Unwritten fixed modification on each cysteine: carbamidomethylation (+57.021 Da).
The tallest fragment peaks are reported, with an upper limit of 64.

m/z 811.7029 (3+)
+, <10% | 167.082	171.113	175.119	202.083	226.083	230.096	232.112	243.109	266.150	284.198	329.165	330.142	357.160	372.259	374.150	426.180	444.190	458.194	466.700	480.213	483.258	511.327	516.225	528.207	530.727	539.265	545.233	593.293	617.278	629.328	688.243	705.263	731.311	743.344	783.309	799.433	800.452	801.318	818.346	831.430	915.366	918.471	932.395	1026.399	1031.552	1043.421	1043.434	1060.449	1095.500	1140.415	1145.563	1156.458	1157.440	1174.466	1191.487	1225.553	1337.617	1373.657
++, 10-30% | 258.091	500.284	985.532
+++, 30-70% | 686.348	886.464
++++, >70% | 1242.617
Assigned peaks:
171.113 internal-LG
175.119 y1+
202.083 b2+
230.096 internal-PC-CO
243.109 internal-NQ
258.091 internal-PC
330.142 b3+
357.160 internal-QMP
374.150 internal-NQM
444.190 b4+
483.258 y4-NH3+
500.284 y4+
516.225 internal-CINQ
528.207 b5-NH3+
545.233 b5+
629.328 y5+
686.348 y6+
688.243 b6-NH3+
705.263 b6+
799.433 y7+
801.318 b7-NH3+
818.346 b7+
886.464 y8+
915.366 b8-NH3+
932.395 b8+
985.532 y9+
1043.421 b9-NH3+
1060.449 b9+
1145.563 y10+
1174.466 b10-NH3+
1191.487 b10+
1242.617 y11+
1373.657 y12+
Assignment: SNQNTCINQMPCVSLGEPVER
Confidence in the match: 0.99
PTMs: only the fixed ones
Elemental formula: C97H161N31O36S3
Monoisotopic mass: 2432.0883 Da
Precursor error: -0.6 ppm
Bonds covered: 17 of 20
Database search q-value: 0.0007
Precursor neutral mass: 2432.087 Da
Stretches of unproven order: S1-N2, P18-E20

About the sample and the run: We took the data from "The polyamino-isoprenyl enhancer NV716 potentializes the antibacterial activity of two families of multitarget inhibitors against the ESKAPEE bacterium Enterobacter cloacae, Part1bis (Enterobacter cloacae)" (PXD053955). Derived from Enterobacter cloacae. Conditions of this sample: strain: ATCC 23355; material: cell lysate; extract: streptavidin enrichment of click-labelled proteins. Cleaved with trypsin. Mass spectrometer: Q Exactive Plus. Fragments with a clear isotope pattern were recalculated as singly charged ions.